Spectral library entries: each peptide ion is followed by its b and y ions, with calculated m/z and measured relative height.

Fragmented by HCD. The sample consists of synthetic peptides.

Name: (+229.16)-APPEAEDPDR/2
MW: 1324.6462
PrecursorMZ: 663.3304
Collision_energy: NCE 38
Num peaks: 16
175.119 310 y1
301.207 330 b1
387.199 999 y3
398.260 40 b2
464.704 40 y8^2
502.226 40 y4
513.230 100 y9^2
624.355 50 b4
695.393 20 b5
702.305 40 y6
824.435 30 b6
831.348 10 y7
928.401 40 y8
939.462 200 b7
1025.453 120 y9
1151.542 20 b9

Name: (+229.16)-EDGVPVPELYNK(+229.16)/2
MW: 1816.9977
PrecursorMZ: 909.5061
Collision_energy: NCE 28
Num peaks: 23
359.213 100 b1
376.276 120 y1
474.240 509 b2
490.319 120 y2
496.784 50 y6^2
531.261 170 b3
594.845 30 y8^2
630.330 999 b4
653.382 100 y3
727.382 50 b5
766.466 100 y4
826.451 440 b6
895.509 20 y5
992.561 539 y6
1052.546 50 b8
1091.630 20 y7
1165.630 40 b9
1188.683 739 y8
1287.751 20 y9
1328.694 30 b10
1344.772 210 y10
1442.736 20 b11
1459.799 50 y11

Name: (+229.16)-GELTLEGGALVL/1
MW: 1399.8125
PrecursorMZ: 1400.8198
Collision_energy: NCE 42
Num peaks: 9
287.192 210 b1
416.234 999 b2
529.318 579 b3
630.366 559 b4
743.450 140 b5
872.493 130 b6
929.514 120 b7
986.536 160 b8
1057.573 50 b9

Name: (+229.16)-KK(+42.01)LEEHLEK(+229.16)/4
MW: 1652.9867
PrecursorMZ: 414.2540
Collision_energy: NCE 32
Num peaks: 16
264.689 60 b2^2
321.231 30 b3^2
376.215 20 y7^3
376.276 529 y1
378.234 579 y4^2
432.917 130 y8^3
442.756 230 y5^2
505.318 759 y2
507.277 360 y6^2
528.371 360 b2
563.819 999 y7^2
618.402 519 y3
648.872 50 y8^2
755.461 80 y4
884.504 20 y5
899.540 20 b5

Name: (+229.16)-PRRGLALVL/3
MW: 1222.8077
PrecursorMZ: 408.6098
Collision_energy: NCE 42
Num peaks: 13
132.102 260 y1
231.170 40 y2
242.166 10 b2^2
320.216 50 b3^2
344.254 20 y3
348.727 160 b4^2
405.269 500 b5^2
440.788 679 b6^2
483.324 999 b2
497.330 100 b7^2
696.447 10 b4
809.531 40 b5
880.568 60 b6

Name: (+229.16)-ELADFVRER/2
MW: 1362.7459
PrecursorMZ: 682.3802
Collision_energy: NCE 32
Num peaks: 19
175.119 532 y1
304.162 81 y2
353.703 16 y5^2
359.213 258 b1
472.297 129 b2
503.277 81 y8^2
530.803 129 b7^2
543.334 81 b3
559.331 16 y4
595.324 354 b8^2
658.361 999 b4
706.399 564 y5
805.429 161 b5
821.426 81 y6
892.464 81 y7
904.498 113 b6
1005.548 161 y8
1060.599 113 b7
1189.641 435 b8

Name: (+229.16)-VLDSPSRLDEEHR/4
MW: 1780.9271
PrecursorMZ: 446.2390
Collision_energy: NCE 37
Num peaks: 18
156.593 80 y2^2
175.119 470 y1
312.178 480 y2
329.239 849 b1
380.191 100 y9^3
441.220 110 y3
442.323 500 b2
477.741 30 y7^2
492.787 20 b7^2
521.257 360 y8^2
557.350 999 b3
569.784 569 y9^2
606.843 120 b9^2
613.300 170 y10^2
644.382 90 b4
670.813 60 y11^2
685.290 70 y5
798.374 80 y6

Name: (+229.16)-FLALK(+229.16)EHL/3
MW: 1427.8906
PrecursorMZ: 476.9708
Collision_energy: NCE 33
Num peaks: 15
132.102 20 y1
269.161 220 y2
377.239 40 b1
378.234 30 y4^2
398.203 40 y3
434.776 20 y5^2
470.295 10 y6^2
490.323 60 b2
516.354 400 b5^2
526.837 10 y7^2
561.360 130 b3
580.876 999 b6^2
649.405 70 b7^2
674.444 20 b4
755.461 20 y4

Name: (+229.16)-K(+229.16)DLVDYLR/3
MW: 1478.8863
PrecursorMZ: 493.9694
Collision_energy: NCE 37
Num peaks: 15
175.119 318 y1
288.203 23 y2
294.218 34 b1^2
351.731 443 b2^2
408.273 114 b3^2
451.266 397 y3
457.807 79 b4^2
515.321 999 b5^2
566.293 45 y4
596.853 227 b6^2
653.395 68 b7^2
665.362 45 y5
778.446 159 y6
893.473 45 y7
1029.635 23 b5

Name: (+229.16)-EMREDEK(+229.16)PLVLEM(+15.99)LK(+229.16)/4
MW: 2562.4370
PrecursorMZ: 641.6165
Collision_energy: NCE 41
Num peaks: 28
245.184 20 y2^2
323.681 100 b3^2
359.213 160 b1
376.276 999 y1
388.202 60 b4^2
445.716 789 b5^2
459.580 100 b7^3
489.360 659 y2
490.253 70 b2
491.931 120 b8^3
510.237 170 b6^2
529.625 679 b9^3
562.648 659 b10^3
600.343 420 b11^3
636.395 90 y3
643.357 460 b12^3
646.354 30 b3
688.866 190 b7^2
692.369 30 b13^3
737.392 130 b8^2
793.934 519 b9^2
843.468 390 b10^2
878.522 50 y5
890.424 170 b5
900.010 160 b11^2
964.532 190 b12^2
1019.467 100 b6
1094.592 50 b14^2

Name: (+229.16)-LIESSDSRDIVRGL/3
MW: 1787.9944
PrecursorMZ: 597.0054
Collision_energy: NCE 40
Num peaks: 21
132.102 70 y1
189.123 80 y2
343.254 450 b1
345.224 80 y3
414.756 20 y7^2
444.293 190 y4
456.338 310 b2
458.272 999 y8^2
515.786 10 y9^2
557.377 260 y5
559.306 190 b8^2
585.381 250 b3
602.818 50 y11^2
616.820 180 b9^2
667.339 30 y12^2
672.404 290 y6
722.896 40 b11^2
723.881 50 y13^2
759.445 40 b5
874.472 250 b6
961.504 10 b7

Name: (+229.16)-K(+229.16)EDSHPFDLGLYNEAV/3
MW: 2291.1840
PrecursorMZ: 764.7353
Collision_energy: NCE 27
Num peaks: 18
118.086 70 y1
189.123 127 y2
318.166 14 y3
416.252 141 b3^2
432.209 28 y4
528.298 366 b5^2
576.824 14 b6^2
595.272 42 y5
650.359 239 b7^2
707.872 436 b8^2
792.925 619 b10^2
831.498 56 b3
849.467 999 b11^2
930.998 521 b12^2
988.020 239 b13^2
1052.541 127 b14^2
1055.589 84 b5
1088.060 42 b15^2

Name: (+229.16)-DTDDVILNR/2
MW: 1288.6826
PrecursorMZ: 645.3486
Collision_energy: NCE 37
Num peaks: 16
175.119 749 y1
289.162 110 y2
345.197 350 b1
402.246 90 y3
446.245 50 b2
515.330 70 y4
561.272 380 b3
614.398 659 y5
676.299 999 b4
729.425 290 y6
775.367 549 b5
844.452 50 y7
888.451 380 b6
945.500 150 y8
1001.535 80 b7
1115.578 80 b8

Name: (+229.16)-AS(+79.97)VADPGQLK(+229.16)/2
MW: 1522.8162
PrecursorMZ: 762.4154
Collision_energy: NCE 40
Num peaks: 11
301.207 290 b1
376.276 470 y1
468.206 50 b2
489.360 200 y2
617.418 60 y3
638.311 30 b4
674.440 60 y4
753.338 50 b5
771.493 999 y5
886.520 40 y6
957.557 30 y7